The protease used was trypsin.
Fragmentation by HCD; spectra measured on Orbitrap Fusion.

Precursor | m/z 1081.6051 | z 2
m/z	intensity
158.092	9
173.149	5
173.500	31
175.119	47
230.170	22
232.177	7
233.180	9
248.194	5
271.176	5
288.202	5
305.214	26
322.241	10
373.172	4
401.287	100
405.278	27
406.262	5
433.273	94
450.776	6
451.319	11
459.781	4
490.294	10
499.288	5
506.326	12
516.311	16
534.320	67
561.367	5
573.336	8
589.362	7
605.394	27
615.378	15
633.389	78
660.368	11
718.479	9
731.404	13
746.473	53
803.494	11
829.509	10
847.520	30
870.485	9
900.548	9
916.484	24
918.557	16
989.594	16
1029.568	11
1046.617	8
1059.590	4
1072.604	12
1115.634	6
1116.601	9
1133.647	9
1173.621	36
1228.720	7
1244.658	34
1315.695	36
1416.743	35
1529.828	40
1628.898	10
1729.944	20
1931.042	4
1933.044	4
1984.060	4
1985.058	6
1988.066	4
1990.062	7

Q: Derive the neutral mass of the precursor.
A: 2161.196 Da, obtained as 2 × (m/z − 1.00728).

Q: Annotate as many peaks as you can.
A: 175.119 -> y_1+, 288.202 -> y_2+, 401.287 -> y_3+, 516.311 -> y_4+, 573.336 -> y_5+, 660.368 -> y_6+, 731.404 -> y_7+, 916.484 -> y_9+, 1029.568 -> y_10+, 1116.601 -> y_11+, 1173.621 -> y_12+, 1244.658 -> y_13+, 1315.695 -> y_14+, 1416.743 -> y_15+, 1529.828 -> y_16+, 1628.898 -> y_17+, 1729.944 -> y_18+, 433.273 -> b_1+, 534.320 -> b_2+, 633.389 -> b_3+, 746.473 -> b_4+, 847.520 -> b_5+, 918.557 -> b_6+, 989.594 -> b_7+, 1046.617 -> b_8+, 1133.647 -> b_9+, 158.092 -> y_1-NH3+, 271.176 -> y_2-NH3+, 499.288 -> y_4-NH3+, 615.378 -> b_3-H2O+, 829.509 -> b_5-H2O+, 900.548 -> b_6-H2O+, 1115.634 -> b_9-H2O+, 1228.720 -> b_10-H2O+, 405.278 -> a_1+, 506.326 -> a_2+, 605.394 -> a_3+, 718.479 -> a_4+, 1072.604 -> parent-H2O++, 373.172 -> internal-SGDL, 305.214 -> intact tag

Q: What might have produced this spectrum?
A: (tmtpro)-QTVLTAAGSIGQASGDLLR
P(correct): 0.99

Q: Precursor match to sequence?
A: Against the calculated m/z of 1081.6086, the error is -3.3 ppm.